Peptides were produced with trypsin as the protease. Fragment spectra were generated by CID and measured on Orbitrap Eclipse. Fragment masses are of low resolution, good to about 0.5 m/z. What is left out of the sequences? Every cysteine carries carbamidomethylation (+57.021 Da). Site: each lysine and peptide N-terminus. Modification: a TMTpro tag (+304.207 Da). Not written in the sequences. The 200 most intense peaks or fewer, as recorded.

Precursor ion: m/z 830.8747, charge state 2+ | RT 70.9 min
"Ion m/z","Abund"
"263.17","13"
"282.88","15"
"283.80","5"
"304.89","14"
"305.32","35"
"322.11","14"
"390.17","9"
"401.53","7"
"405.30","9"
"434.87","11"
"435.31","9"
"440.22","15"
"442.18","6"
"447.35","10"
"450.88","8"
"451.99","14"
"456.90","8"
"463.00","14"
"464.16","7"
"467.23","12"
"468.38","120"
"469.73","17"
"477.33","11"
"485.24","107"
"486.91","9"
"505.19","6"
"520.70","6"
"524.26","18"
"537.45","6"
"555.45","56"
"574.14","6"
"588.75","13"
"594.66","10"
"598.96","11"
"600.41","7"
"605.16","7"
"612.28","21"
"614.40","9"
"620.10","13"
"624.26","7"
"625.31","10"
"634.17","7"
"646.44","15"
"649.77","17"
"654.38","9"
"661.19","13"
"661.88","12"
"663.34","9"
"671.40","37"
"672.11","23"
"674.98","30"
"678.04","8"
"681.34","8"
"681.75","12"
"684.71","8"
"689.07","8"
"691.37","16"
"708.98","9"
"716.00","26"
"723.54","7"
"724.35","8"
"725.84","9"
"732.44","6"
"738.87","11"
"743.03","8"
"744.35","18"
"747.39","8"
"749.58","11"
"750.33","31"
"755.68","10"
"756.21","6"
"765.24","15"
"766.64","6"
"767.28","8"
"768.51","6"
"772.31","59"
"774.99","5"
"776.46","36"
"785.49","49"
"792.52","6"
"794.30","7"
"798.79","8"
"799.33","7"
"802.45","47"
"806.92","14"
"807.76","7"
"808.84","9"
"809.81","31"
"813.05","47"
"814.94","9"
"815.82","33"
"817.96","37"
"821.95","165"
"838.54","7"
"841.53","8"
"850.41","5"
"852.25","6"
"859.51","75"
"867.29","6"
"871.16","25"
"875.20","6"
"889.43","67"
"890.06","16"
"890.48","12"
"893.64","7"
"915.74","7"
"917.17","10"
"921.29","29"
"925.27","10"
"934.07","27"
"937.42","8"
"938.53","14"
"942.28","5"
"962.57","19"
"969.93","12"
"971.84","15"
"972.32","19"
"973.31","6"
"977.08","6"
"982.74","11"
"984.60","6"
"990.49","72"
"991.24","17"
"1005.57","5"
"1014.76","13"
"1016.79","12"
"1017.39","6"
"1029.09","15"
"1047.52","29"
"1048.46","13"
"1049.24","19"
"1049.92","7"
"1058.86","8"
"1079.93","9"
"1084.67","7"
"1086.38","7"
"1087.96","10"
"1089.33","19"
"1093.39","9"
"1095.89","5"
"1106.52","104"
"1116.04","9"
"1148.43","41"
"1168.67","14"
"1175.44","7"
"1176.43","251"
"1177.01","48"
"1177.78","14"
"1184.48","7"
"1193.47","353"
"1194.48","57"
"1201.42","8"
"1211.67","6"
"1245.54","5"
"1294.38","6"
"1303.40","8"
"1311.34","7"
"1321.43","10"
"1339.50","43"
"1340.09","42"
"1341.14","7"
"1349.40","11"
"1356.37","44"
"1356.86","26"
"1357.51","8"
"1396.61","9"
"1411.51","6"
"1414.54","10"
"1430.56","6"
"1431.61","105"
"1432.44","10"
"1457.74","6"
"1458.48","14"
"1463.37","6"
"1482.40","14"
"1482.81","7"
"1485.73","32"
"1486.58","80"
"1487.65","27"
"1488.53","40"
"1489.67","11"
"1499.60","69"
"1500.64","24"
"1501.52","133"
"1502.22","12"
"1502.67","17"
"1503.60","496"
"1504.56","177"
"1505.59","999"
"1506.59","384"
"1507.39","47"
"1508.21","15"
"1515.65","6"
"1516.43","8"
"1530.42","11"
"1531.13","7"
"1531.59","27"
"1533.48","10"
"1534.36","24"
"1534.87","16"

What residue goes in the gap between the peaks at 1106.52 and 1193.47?
Gap: 86.95 | Match: serine (S) | Residue mass: 87.03

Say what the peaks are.
1193.47 -> y10; 1176.43 -> b8 or y10-NH3; 821.95 -> prec-H2O(2+); 468.38 -> b1; 485.24 -> y3; 1106.52 -> y9; 1486.58 -> b10; 859.51 -> b5; 990.49 -> b6; 889.43 -> y7; 772.31 -> b4; 1194.48 -> y10 M+1; 555.45 -> b2; 785.49 -> y6-NH3; 802.45 -> y6; 1339.50 -> b9; 671.40 -> y5; 305.32 -> y2-NH3; 1047.52 -> b7; 1487.65 -> b10 M+1; 612.28 -> b3; 1048.46 -> b7 M+1

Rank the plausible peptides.
YSGCSMGEYFR
Probability correct: 0.99